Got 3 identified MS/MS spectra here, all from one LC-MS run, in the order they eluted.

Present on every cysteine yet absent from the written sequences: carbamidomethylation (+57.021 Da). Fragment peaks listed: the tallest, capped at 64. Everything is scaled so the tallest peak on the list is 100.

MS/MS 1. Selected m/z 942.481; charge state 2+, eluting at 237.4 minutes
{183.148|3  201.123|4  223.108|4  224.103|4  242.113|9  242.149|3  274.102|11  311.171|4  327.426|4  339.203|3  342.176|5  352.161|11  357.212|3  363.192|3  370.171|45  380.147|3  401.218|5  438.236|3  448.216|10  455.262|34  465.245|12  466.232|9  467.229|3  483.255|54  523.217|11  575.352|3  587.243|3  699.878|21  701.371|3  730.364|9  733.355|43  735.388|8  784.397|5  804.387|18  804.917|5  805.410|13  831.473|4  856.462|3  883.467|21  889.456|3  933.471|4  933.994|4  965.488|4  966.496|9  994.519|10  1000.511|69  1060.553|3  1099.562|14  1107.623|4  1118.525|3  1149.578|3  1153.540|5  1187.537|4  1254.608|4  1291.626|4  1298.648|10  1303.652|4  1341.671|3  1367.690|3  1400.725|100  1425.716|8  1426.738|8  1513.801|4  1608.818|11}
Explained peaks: 224.10 [b(3)-H2O]; 242.11 [b(3)]; 242.15 [QL internal]; 339.20 [QLP internal]; 342.18 [a(4)]; 352.16 [b(4)-H2O]; 363.19 [y(3)]; 370.17 [b(4)]; 401.22 [PGFV internal]; 455.26 [a(5)]; 465.25 [b(5)-H2O]; 466.23 [b(5)-NH3]; 483.26 [b(5)]; 523.22 [y(4)]; 733.36 [y(6)]; 784.40 [b(8)]; 804.39 [y(7)]; 883.47 [b(9)]; 933.47 [parent-NH3++]; 1000.51 [y(9)]; 1400.73 [y(13)]; 1513.80 [y(14)]
Peptide call: PGSQLPGFVPVAPICTDK selected as M+1
Confidence in the match: highly likely, 90%

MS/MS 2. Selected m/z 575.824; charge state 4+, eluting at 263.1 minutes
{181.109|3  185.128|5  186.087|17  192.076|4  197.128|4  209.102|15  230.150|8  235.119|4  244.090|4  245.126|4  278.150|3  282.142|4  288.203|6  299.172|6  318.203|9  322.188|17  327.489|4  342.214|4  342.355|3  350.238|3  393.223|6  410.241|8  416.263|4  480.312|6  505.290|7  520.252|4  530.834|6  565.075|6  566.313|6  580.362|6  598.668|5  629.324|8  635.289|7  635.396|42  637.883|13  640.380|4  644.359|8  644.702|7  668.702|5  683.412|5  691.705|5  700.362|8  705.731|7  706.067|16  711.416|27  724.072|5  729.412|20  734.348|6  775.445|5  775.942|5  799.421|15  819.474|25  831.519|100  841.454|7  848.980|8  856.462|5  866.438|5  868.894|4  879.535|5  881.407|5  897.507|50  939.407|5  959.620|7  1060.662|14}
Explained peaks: 181.11 [AH-CO internal]; 185.13 [AL internal]; 186.09 [b(2)]; 197.13 [PV internal]; 209.10 [AH internal]; 230.15 [TK internal]; 235.12 [HP internal]; 245.13 [PF internal]; 288.20 [y(2)]; 299.17 [b(3)]; 318.20 [y(5)++]; 322.19 [LAH internal]; 393.22 [ALAH internal]; 416.26 [y(7)++]; 480.31 [y(8)++]; 520.25 [PFFQ internal]; 530.83 [y(9)++]; 598.67 [y(15)+++]; 635.40 [y(5)]; 637.88 [y(11)++]; 644.36 [y(16)+++]; 705.73 [y(18)+++]; 706.07 [y(18)+++ isotope]; 729.41 [y(19)+++]; 734.35 [PFFQDV internal]; 775.45 [y(13)++]; 775.94 [y(13)++ isotope]; 831.52 [y(7)]; 848.98 [y(14)++]; 897.51 [y(15)++]; 959.62 [y(8)]; 1060.66 [y(9)]
Peptide call: [+43.0058]-AALAHPFFQDVTKPVPHLRL
Confidence in the match: almost certain, 99%

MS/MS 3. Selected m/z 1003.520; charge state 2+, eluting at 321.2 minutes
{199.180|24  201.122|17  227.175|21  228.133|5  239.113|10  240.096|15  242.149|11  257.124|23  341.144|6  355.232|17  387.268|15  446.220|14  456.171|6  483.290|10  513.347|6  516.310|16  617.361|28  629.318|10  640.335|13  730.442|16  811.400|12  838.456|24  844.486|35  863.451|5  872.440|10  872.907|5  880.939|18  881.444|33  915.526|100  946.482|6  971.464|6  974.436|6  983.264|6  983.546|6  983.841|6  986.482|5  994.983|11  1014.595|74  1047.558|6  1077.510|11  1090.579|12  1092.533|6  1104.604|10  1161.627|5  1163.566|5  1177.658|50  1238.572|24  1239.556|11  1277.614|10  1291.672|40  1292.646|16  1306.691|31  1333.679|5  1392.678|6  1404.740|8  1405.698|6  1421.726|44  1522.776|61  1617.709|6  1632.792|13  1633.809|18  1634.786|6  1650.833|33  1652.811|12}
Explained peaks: 199.18 [a(2)]; 227.18 [b(2)]; 228.13 [NL internal]; 242.15 [LQ internal]; 257.12 [QQ internal]; 355.23 [b(3)]; 387.27 [y(3)]; 483.29 [b(4)]; 516.31 [y(4)]; 617.36 [y(5)]; 730.44 [y(6)]; 844.49 [y(7)]; 880.94 [y(15)-H2O++]; 881.44 [y(15)-NH3++]; 915.53 [y(8)]; 946.48 [y(16)++]; 974.44 [b(8)-NH3]; 1014.60 [y(9)]; 1177.66 [y(10)]; 1306.69 [y(11)]; 1421.73 [y(12)]; 1522.78 [y(13)]; 1632.79 [y(14)-H2O]; 1633.81 [y(14)-NH3]; 1650.83 [y(14)]
Peptide call: LLQQTDEYVANLTELVR selected as M+1
Confidence in the match: highly likely, 90%

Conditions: Organism(s): Homo sapiens. Experimental condition: material: cell lysate tryptic digest; method: 1D RP UHPLC-MS/MS, 480 min gradient. How were the ions fragmented? By HCD.